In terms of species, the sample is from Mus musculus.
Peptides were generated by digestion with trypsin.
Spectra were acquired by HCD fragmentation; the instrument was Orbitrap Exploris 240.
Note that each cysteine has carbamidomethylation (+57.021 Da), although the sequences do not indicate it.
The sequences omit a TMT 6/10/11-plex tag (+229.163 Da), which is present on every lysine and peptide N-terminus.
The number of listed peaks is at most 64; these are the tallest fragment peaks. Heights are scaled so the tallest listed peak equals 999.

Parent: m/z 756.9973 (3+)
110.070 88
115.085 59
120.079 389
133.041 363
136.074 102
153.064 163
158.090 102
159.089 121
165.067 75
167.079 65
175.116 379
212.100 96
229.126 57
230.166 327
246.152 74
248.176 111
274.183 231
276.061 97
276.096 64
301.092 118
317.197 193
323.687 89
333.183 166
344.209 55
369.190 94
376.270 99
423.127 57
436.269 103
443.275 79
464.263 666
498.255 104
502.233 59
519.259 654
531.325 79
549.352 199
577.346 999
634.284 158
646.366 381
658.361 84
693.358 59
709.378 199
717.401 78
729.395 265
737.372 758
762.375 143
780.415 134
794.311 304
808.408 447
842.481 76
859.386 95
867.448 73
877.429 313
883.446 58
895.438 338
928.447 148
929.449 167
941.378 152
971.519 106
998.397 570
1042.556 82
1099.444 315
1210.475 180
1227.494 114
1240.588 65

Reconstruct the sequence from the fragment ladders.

The neutral mass is 2267.970 Da for the 3+ precursor at m/z 756.9973.

Start at 19.018 (water plus a proton) and follow the y series from the C-terminus:
y1 175.116: +156.098 = R
y2 246.152: +71.036 = A
y3 333.183: +87.031 = S
y4 519.259: +186.076 = W
y5 634.284: +115.025 = D
y6 794.311: +160.027 = C(+57.02)
y7 941.378: +147.067 = F
y8 998.397: +57.019 = G
y9 1099.444: +101.047 = T
y10 1227.494: +128.050 = Q
Whole peptide (MH+) minus the last y ion: 1041.48 = a gap of unknown composition

b series | from N-terminus | start H+ (1.007):
b1 317.197: +316.190 = S with the terminal +229.16
b2 464.263: +147.066 = F
b3 577.346: +113.083 = L/I
b4 737.372: +160.026 = C(+57.02)
b5 808.408: +71.036 = A
b6 895.438: +87.030 = S

From b 895.438, y 1227.494 and the neutral mass: 147.05 = M(+15.99)

Match = SFICASM[Oxidation]QTGFCDWSAR, mass (calc.) = 2267.996 Da. These steps cannot tell L from I.

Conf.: confident, 99%
Ion assignments: 120.079 [imm. F], 133.041 [imm. C(cam)], 158.090 [y(1)-NH3], 159.089 [imm. W], 175.116 [y(1)], 229.126 [y(2)-NH3], 230.166 [intact tag], 246.152 [y(2)], 276.061 [CD internal], 276.096 [M[Oxidation]Q internal], 317.197 [b(1)], 333.183 [y(3)], 423.127 [FCD internal], 436.269 [a(2)], 464.263 [b(2)], 502.233 [y(4)-NH3], 519.259 [y(4)], 549.352 [a(3)], 577.346 [b(3)], 634.284 [y(5)], 709.378 [a(4)], 737.372 [b(4)], 780.415 [a(5)], 794.311 [y(6)], 808.408 [b(5)], 867.448 [a(6)], 877.429 [b(6)-H2O], 895.438 [b(6)], 941.378 [y(7)], 998.397 [y(8)], 1099.444 [y(9)], 1210.475 [y(10)-NH3], 1227.494 [y(10)]